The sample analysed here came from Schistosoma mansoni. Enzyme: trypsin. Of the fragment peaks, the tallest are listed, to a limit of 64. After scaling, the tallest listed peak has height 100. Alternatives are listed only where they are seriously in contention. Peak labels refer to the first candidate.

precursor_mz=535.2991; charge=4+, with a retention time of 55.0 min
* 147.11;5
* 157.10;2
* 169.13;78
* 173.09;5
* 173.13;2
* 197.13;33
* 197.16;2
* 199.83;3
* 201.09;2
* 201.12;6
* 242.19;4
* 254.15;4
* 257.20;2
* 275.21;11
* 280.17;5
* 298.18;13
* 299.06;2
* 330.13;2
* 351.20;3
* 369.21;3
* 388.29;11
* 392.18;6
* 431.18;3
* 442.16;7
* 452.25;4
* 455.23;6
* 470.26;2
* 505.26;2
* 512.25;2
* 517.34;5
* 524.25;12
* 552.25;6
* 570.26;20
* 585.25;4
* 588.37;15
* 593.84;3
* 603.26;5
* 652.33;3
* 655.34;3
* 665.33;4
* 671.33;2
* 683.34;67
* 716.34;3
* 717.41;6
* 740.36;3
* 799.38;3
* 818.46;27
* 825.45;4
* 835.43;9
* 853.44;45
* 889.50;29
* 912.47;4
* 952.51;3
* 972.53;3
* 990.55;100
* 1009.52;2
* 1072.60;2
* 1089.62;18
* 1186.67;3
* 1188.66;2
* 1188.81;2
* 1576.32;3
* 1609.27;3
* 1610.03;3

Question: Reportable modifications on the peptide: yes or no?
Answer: No.

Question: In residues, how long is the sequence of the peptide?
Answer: 19 residues long.

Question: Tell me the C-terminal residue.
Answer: Lysine, symbol K.

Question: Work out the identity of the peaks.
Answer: y1 +K (147.11), y2 +K (275.21), y3 +I (388.29), y4 +E (517.34), y5 +A (588.37), y6 +E (717.41), y7 +T (818.46), y8 +A (889.50), y9 +T (990.55), y10 +V (1089.62), y11 +P (1186.67), y11++ (593.84), b3 +KYY (455.23), b4 +D (570.26), b5 +L (683.34), b7 +LG (853.44), b8 +V (952.51), y2-H2O (257.20), y9-H2O (972.53), b4-H2O (552.25), b5-H2O (665.33), b7-H2O (835.43), a5 (655.34), a7 (825.45), internal GV (157.10), internal VP-CO (169.13), internal TA (173.09), internal VT-CO (173.13), internal VP (197.13), internal EA (201.09), internal VT (201.12), internal IK (242.19), internal GVP (254.15), internal PVT-H2O (280.17), internal PVT (298.18), internal EAE (330.13), internal PVTA (369.21), internal YDL (392.18), internal TEAE (431.18), internal YYD (442.16), internal PVTAT (470.26), internal YDLL (505.26)

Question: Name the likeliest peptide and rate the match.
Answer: KYYDLLGVPVTATEAEIKK
How sure: very high

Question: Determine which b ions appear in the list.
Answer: b3, b4, b5, b7 and b8.